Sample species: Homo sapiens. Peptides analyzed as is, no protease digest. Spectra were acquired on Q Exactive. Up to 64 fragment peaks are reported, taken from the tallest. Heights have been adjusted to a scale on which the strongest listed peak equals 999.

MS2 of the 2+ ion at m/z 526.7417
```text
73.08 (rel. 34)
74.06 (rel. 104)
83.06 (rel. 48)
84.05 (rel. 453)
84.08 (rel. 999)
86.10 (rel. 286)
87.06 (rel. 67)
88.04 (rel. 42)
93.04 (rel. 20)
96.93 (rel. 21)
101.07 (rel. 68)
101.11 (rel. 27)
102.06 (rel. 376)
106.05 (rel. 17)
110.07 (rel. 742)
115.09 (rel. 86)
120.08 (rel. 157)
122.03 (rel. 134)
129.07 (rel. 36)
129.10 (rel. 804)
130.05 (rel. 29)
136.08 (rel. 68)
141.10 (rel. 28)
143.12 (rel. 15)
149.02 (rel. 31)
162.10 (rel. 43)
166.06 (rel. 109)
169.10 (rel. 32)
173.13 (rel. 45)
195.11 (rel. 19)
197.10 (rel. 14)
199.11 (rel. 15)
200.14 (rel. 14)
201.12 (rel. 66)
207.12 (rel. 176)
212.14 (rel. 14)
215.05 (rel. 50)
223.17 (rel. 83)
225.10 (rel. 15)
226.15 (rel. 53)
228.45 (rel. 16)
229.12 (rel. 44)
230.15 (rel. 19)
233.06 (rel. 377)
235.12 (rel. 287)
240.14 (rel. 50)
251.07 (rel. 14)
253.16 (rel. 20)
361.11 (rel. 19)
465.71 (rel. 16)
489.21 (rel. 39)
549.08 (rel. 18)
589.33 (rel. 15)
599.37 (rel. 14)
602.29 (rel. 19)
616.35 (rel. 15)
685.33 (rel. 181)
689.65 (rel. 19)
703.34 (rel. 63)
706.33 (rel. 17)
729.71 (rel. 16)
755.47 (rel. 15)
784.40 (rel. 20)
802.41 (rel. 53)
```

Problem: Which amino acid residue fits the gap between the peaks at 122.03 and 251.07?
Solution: The gap amounts to 129.04; the matching residue is glutamate (E) at residue mass 129.04.

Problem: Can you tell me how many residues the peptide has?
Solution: The peptide is 9 residues long.

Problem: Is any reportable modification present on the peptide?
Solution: The answer is no.

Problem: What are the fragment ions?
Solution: {"122.03": "y1 +C", "251.07": "y2 +E", "489.21": "b4", "602.29": "b5 +I", "703.34": "b6 +T", "802.41": "b7 +V", "233.06": "y2-H2O", "240.14": "b2-NH3", "685.33": "b6-H2O", "784.40": "b7-H2O", "101.11": "a1", "74.06": "T immonium", "84.05": "E-H2O immonium", "84.08": "K-NH3 immonium", "86.10": "L/I immonium", "101.07": "Q immonium", "102.06": "E immonium"}

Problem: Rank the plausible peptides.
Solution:
1. KQCEITVEC	99%

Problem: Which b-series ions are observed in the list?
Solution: b4, b5, b6 and b7.